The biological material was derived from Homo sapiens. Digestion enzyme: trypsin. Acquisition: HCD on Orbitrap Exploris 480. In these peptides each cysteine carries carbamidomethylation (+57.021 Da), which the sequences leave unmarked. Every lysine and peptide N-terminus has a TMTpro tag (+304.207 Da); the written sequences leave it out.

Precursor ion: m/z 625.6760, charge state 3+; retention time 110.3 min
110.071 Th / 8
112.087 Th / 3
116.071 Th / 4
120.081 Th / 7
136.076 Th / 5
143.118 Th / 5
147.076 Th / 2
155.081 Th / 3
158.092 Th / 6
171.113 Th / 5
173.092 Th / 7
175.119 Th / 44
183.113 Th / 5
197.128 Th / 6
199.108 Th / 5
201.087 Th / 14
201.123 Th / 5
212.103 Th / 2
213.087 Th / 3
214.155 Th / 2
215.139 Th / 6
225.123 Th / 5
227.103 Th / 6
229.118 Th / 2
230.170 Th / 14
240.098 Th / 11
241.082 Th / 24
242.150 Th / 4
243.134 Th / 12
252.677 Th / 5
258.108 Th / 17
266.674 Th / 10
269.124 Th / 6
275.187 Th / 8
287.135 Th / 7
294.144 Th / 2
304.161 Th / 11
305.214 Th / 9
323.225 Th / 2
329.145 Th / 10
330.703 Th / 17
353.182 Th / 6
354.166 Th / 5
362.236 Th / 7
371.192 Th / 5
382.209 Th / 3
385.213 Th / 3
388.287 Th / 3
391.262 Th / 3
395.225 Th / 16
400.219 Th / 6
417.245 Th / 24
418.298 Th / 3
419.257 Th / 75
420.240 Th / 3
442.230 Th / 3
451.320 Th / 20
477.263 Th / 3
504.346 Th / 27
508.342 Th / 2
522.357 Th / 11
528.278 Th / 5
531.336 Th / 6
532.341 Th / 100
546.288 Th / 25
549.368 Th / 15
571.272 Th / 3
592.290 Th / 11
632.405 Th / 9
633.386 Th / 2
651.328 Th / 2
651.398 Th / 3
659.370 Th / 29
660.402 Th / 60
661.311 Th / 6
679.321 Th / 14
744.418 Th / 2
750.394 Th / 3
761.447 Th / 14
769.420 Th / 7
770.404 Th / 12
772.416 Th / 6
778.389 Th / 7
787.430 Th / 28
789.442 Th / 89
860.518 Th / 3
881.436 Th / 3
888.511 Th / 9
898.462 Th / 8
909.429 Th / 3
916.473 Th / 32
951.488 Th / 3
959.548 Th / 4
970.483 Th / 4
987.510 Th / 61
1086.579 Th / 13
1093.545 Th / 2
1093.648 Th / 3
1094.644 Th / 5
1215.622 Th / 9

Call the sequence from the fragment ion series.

A precursor at m/z 625.6760 with charge 3+ means a neutral mass of 1874.006 Da.

The y series goes from the C-terminus, and its starting value is water plus a proton (19.018):
y1 175.119: +156.101 = R
y2 304.161: +129.042 = E
y3 417.245: +113.084 = L/I
y4 546.288: +129.043 = E
y5 659.370: +113.082 = L/I
y6 787.430: +128.060 = Q
y7 916.473: +129.043 = E
y8 987.510: +71.037 = A
y9 1086.579: +99.069 = V
y10 1215.622: +129.043 = E
Intact peptide (MH+) less the final y ion: 659.39 = an unread stretch

The b ladder begins at 1.007 (a proton) and is read from the N-terminus:
b1 362.236: +361.229 = G with the terminal +304.21
b2 419.257: +57.021 = G
b3 532.341: +113.084 = L/I
b4 660.402: +128.061 = Q
b5 789.442: +129.040 = E
b6 888.511: +99.069 = V
b7 959.548: +71.037 = A

For the matched peptide, GGLQEVAEQLELER, the calculated mass is 1874.007 Da. Telling L from I takes more than these masses.

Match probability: 0.99
Ions assigned:
- immonium R-NH3, 112.087
- internal GL-CO, 143.118
- y(1)-NH3, 158.092
- internal GL, 171.113
- internal AE-CO, 173.092
- y(1), 175.119
- internal AE, 201.087
- internal EV-CO, 201.123
- internal LQ-CO, 214.155
- internal LE-CO, 215.139
- internal LE-H2O, 225.123
- internal EV, 229.118
- internal QE-H2O, 240.098
- internal LQ, 242.150
- internal LE, 243.134
- internal QE, 258.108
- y(2)-NH3, 287.135
- y(2), 304.161
- intact tag, 305.214
- internal AEQ, 329.145
- internal LQE-H2O, 353.182
- b(1), 362.236
- internal LQE, 371.192
- y(6)-H2O(2+), 385.213
- a(2), 391.262
- y(3)-NH3, 400.219
- y(3), 417.245
- b(2), 419.257
- internal AEQL, 442.230
- a(3), 504.346
- y(4)-H2O, 528.278
- b(3), 532.341
- y(4), 546.288
- a(4), 632.405
- y(5), 659.370
- b(4), 660.402
- a(5), 761.447
- y(6)-H2O, 769.420
- y(6)-NH3, 770.404
- b(5)-NH3, 772.416
- y(6), 787.430
- b(5), 789.442
- a(6), 860.518
- b(6), 888.511
- y(7)-H2O, 898.462
- y(7), 916.473
- b(7), 959.548
- y(8)-NH3, 970.483
- y(8), 987.510
- y(9), 1086.579
- y(10), 1215.622